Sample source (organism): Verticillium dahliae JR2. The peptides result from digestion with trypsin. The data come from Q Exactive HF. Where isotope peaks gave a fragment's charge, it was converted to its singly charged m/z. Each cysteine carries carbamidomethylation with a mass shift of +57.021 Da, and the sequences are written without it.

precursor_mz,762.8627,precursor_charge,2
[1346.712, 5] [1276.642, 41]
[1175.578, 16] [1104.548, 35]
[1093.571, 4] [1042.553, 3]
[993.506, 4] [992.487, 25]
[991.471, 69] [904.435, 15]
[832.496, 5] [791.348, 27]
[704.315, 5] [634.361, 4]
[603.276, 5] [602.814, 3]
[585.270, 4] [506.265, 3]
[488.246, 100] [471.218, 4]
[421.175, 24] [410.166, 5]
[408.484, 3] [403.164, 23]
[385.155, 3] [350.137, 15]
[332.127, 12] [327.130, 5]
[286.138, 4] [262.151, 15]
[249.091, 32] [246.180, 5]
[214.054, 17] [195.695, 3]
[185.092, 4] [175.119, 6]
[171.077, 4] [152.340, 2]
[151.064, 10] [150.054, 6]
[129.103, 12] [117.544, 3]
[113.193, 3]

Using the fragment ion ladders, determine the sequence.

Precursor m/z 762.8627 at 2+ works out to 1523.711 Da neutral mass.

Reading from the C-terminal end, the y series starts at water plus a proton (19.018):
y1 175.119: +156.101 = R
y2 262.151: +87.032 = S
y4 488.246: +226.095 = a gap consistent with E + P
y5 603.276: +115.030 = D
y6 704.315: +101.039 = T
y7 791.348: +87.033 = S
y8 904.435: +113.087 = L/I
y9 991.471: +87.036 = S
y10 1104.548: +113.077 = L/I
y11 1175.578: +71.030 = A
y12 1276.642: +101.064 = T
From the last y ion to the intact peptide (MH+): 248.08 = a gap consistent with M(+15.99) + T

b series | from N-terminus | start H+ (1.007):
b2 249.091: +248.084 = a gap consistent with M(+15.99) + T
b3 350.137: +101.046 = T
b4 421.175: +71.038 = A

What the steps support is <gap 248.084>TALSLSTD<gap 226.095>SR; they leave the rest open. Each L may be isoleucine.

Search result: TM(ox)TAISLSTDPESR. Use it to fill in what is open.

TM(ox) accounts for the 248.084 gap (calc. 248.083).
PE accounts for the 226.095 gap (calc. 226.095).
Its calculated mass is 1523.714 Da, and the precursor gives 1523.711.

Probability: 99%
Matched peaks: 175.119 is y1+ | 262.151 is y2+ | 488.246 is y4+ | 603.276 is y5+ | 704.315 is y6+ | 791.348 is y7+ | 904.435 is y8+ | 991.471 is y9+ | 1104.548 is y10+ | 1175.578 is y11+ | 1276.642 is y12+ | 249.091 is b2+ | 350.137 is b3+ | 421.175 is b4+ | 471.218 is y4-NH3+ | 585.270 is y5-H2O+ | 185.092 is b2-CH4SO+ | 286.138 is b3-CH4SO+ | 332.127 is b3-H2O+ | 403.164 is b4-H2O+